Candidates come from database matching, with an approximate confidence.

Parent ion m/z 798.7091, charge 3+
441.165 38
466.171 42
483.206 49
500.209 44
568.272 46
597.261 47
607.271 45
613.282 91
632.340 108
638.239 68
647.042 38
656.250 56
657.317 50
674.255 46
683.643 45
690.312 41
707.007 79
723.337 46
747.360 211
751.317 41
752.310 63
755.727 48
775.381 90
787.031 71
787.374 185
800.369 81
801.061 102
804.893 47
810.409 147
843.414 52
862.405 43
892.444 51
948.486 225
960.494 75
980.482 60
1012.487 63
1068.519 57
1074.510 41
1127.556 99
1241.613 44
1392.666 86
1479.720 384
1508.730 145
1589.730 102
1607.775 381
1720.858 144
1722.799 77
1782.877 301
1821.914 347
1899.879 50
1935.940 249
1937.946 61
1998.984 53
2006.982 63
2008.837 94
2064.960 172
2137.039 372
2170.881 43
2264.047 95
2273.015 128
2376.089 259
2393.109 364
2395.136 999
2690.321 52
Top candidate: EEAENTLQSFRQDVDN[Deamidated]ASLAR
How sure: 0.75
Alternatives: EEAENTLQSFRQDVDNASLAR[Deamidated] (confidence 0.10)
Same sequence; the site is what is uncertain.
Taxon: Homo sapiens; Observed mass: 2393.105 Da
Peak labels (best match): 632.340 is y6; 747.360 is y7; 1392.666 is y12; 1479.720 is y13; 1607.775 is y14; 1720.858 is y15; 1821.914 is y16; 1935.940 is y17; 2064.960 is y18; 1068.519 is y19 2+; 674.255 is b6; 441.165 is b4-H2O; 656.250 is b6-H2O

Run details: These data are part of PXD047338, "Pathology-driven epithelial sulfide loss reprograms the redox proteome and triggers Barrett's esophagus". The sample was taken from Homo sapiens. The sample: material: esophageal biopsy. Proteins were cut into peptides with trypsin. These spectra were measured on timsTOF Pro 2.